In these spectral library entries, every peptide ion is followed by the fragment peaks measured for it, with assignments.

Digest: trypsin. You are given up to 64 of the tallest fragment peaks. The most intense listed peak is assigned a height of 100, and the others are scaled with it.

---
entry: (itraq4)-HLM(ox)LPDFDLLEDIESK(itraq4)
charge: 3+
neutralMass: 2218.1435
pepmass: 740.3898
mz_values: [84.044,86.096,87.044,89.060,92.330,102.055,110.072,120.081,133.086,136.076,145.106,175.097,177.112,192.744,199.180,201.123,213.087,215.139,229.117,243.134,252.120,271.647,282.167,289.207,291.216,303.845,312.154,326.172,340.150,348.232,358.159,360.155,376.238,378.246,395.252,434.229,475.182,478.290,489.281,493.771,505.286,507.290,533.272,542.287,565.277,588.265,620.371,627.372,655.371,659.403,696.319,735.403,846.429,864.448,865.435,867.446,977.513,1129.547,1130.533,1242.619,1355.708,1652.806,1853.264,2239.706]
intensity_values: [4,100,2,30,5,9,3,18,21,13,3,2,4,2,3,10,11,4,3,9,2,3,2,2,25,2,3,2,2,2,11,2,4,44,7,10,35,3,18,3,3,38,4,28,45,4,24,4,45,2,2,24,10,27,4,10,8,20,12,4,3,3,2,3]
annotation: ["imm(E-H2O)","imm(L/I)",null,null,null,"imm(E)","imm(H)","imm(F)",null,null,null,null,null,null,null,"int. DL-CO","int. PD","int. LE-CO","int. DL","int. LE",null,"b3(2+)","b1",null,"y1",null,null,"int. LPD","int. LED-H2O",null,"int. LED","int. PDF",null,"y2","b2","b6(2+)","int. PDFD","b3-CH4SO","y3-H2O",null,null,"y3",null,"b3","b8(2+)","int. PDFDL","y4","a4","b4",null,null,"y5","y6-H2O","y6",null,"b6",null,"b8",null,"b9","b10",null,null,null]
Confidence: high, 99%

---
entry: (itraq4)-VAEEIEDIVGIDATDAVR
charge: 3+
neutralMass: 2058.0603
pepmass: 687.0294
mz_values: [86.091,86.096,87.651,89.060,91.057,92.330,102.055,112.747,133.086,139.261,143.117,143.580,145.808,175.118,201.123,241.092,245.077,332.046,337.718,345.222,355.069,357.069,359.026,360.028,361.026,444.257,460.251,561.288,573.303,632.333,713.327,747.357,815.431,860.436,917.470,918.462,928.441,930.456,931.448,937.655,1016.532,1043.533,1576.510,2067.438]
intensity_values: [5,100,3,4,3,9,11,3,3,3,5,3,3,12,5,4,4,4,3,20,6,3,5,14,17,12,4,4,28,21,3,34,6,4,44,7,5,56,17,4,13,5,4,4]
annotation: [null,"imm(L/I)",null,null,null,null,"imm(E)",null,null,null,null,null,null,"y1",null,null,"int. ED",null,null,"y3",null,null,null,null,null,"b3","y4",null,"b4","y6",null,"y7","b6","y8","y9",null,null,"b7",null,null,"y10","b8",null,null]
Confidence: high, 99%

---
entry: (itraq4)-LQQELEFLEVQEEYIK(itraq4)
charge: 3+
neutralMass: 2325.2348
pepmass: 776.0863
mz_values: [84.044,86.096,87.044,89.060,101.071,102.055,120.081,133.086,136.076,145.114,164.387,183.113,189.095,201.125,211.108,215.138,226.436,228.135,229.117,230.114,233.166,241.082,243.134,246.195,258.109,258.194,259.092,261.160,291.215,322.181,339.164,357.175,371.193,374.640,378.724,386.253,387.152,390.203,402.294,404.300,414.280,443.243,468.254,514.308,517.285,567.363,640.466,643.353,651.553,678.396,696.400,747.815,756.437,825.454,826.448,885.479,936.467,937.490,953.495,1032.545,1034.526,1052.558,1145.616,1401.845]
intensity_values: [16,87,4,6,10,14,100,5,13,4,3,4,3,3,3,3,3,11,3,3,6,4,17,3,14,3,5,5,77,10,5,4,3,3,4,5,3,4,3,39,3,4,4,14,4,31,3,44,3,3,17,3,23,21,5,79,5,3,11,33,5,6,3,4]
annotation: ["imm(E-H2O)","imm(L/I)",null,null,"imm(Q)","imm(E)","imm(F)",null,"imm(Y)",null,null,null,null,"int. EV-CO","int. EV-H2O","int. EL-CO",null,"int. VQ","int. EV","int. QE-CO","int. FL-CO","int. EE-H2O","int. EL",null,"int. QE","b1","int. EE","int. FL","y1",null,"int. EVQ-H2O","int. EVQ","int. QEL",null,null,"b2","int. QEE","int. LEF",null,"y2",null,null,"y6-H2O(2+)","b3",null,"y3",null,"b4",null,"y4-H2O","y4",null,"b5","y5",null,"b6",null,null,"y6","b7",null,null,null,null]
Confidence: high, 99%

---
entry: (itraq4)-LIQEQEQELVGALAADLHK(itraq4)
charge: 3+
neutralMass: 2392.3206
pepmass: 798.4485
mz_values: [84.044,86.096,87.044,89.060,92.323,101.071,102.055,110.071,120.081,129.421,133.086,146.597,147.076,182.617,197.128,228.133,240.098,242.151,258.108,258.194,291.216,318.010,371.278,399.727,409.224,428.274,443.243,499.337,541.357,571.792,628.378,655.375,656.376,657.406,689.372,709.403,727.422,756.432,758.688,885.470,911.533,1013.522,1039.582,1040.599,1076.893,1138.653,1142.558,1143.577,1490.284,1966.608]
intensity_values: [20,100,6,23,13,28,10,10,10,5,7,5,6,5,6,10,10,7,47,6,42,5,7,5,7,39,8,32,37,50,28,6,10,6,7,6,36,34,7,32,10,7,12,9,6,8,26,9,7,7]
annotation: ["imm(E-H2O)","imm(L/I)",null,null,null,"imm(Q)","imm(E)","imm(H)",null,null,null,null,null,null,null,"int. VGA","int. QE-H2O","int. IQ","int. QE","b1","y1",null,"b2","y6(2+)",null,"y2",null,"b3","y3",null,"b4",null,"y4",null,null,"y5-H2O","y5","b5",null,"b6","y7","b7","y9",null,null,"y10",null,null,null,null]
Confidence: high, 99%